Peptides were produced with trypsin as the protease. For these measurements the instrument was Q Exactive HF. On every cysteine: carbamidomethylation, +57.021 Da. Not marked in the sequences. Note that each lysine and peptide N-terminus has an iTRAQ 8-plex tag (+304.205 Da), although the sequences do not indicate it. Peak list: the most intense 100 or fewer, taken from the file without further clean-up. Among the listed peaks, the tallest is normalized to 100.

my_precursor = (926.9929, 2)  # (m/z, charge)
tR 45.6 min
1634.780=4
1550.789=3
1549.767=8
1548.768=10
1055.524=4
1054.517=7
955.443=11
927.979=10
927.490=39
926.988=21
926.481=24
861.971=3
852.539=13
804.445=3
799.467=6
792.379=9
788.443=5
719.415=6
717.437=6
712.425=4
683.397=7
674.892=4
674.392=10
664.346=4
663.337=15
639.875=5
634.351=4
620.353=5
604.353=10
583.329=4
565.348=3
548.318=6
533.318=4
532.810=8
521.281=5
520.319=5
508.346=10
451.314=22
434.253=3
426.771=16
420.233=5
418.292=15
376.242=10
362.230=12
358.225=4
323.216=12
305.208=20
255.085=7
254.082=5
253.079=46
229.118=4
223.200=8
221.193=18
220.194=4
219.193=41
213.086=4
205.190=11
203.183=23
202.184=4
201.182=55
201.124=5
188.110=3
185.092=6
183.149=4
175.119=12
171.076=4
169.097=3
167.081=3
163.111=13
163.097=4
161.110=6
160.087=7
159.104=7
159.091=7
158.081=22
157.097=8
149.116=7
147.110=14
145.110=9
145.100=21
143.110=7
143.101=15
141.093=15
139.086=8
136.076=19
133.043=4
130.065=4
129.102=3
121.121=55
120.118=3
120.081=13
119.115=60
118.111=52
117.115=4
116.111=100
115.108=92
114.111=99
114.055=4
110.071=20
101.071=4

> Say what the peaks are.
114.11 -> reporter, 115.11 -> reporter, 116.11 -> reporter, 117.12 -> reporter, 118.11 -> reporter, 119.12 -> reporter, 120.12 -> reporter, 121.12 -> reporter, 136.08 -> Y immonium, 159.09 -> W immonium, 362.23 -> b1, 451.31 -> y1, 508.35 -> y2, 520.32 -> a2, 548.32 -> b2, 663.34 -> b3, 664.35 -> b3 M+1, 712.43 -> y4, 792.38 -> b4, 799.47 -> y5, 926.99 -> parent++, 927.49 -> parent++ M+1, 955.44 -> b5, 1054.52 -> b6, 1055.52 -> b6 M+1

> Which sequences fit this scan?
GWDEYVSGFGK - confident, 99%